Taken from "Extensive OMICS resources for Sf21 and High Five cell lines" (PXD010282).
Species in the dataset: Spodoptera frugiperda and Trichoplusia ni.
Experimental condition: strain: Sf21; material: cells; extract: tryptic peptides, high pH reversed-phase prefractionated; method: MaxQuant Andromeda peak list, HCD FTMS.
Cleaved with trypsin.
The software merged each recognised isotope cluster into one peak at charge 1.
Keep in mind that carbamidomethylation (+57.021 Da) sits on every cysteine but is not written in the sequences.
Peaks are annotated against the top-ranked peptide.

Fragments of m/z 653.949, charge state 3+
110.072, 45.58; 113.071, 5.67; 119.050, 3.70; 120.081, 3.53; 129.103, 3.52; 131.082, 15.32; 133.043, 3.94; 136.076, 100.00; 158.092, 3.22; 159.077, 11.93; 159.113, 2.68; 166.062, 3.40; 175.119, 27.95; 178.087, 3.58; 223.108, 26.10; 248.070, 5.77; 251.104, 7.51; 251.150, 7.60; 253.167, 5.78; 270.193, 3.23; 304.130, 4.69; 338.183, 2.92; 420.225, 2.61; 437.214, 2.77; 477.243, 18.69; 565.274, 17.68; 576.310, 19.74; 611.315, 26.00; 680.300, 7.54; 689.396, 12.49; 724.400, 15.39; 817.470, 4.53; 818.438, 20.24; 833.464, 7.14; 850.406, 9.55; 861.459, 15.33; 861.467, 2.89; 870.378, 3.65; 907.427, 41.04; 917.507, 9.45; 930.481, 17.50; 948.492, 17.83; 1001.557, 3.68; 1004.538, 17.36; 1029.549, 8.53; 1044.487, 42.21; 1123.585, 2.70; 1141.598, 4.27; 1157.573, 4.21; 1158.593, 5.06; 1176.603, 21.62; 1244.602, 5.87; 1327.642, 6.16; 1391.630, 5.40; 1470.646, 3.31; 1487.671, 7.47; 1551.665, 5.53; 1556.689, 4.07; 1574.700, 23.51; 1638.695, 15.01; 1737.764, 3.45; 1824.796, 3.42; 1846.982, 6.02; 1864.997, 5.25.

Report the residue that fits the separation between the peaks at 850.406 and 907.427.
Gap of 57.021 observed, consistent with residue mass 57.021 for glycine (G).

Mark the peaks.
mz,ion
175.119,y1
437.214,y3
565.274,y4
680.300,y5
850.406,y7
907.427,y8
1044.487,y9
1157.573,y10
1244.602,y11
1391.630,y12
1551.665,y13
1638.695,y14
159.077,b2
158.092,y1-NH3
1327.642,y12-CH4SO
1487.671,y13-CH4SO
1574.700,y14-CH4SO
1737.764,y15-CH4SO
1824.796,y16-CH4SO
304.130,b3-H2O
131.082,a2
223.108,int SY-CO
248.070,int SC
251.104,int SY
251.150,int LH
338.183,int SLH
110.072,H immonium
120.081,F immonium
133.043,C(cam) immonium
136.076,Y immonium

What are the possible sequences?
{"ASYSCM[+15.9949]SLHGGIDQFDR": "99%"}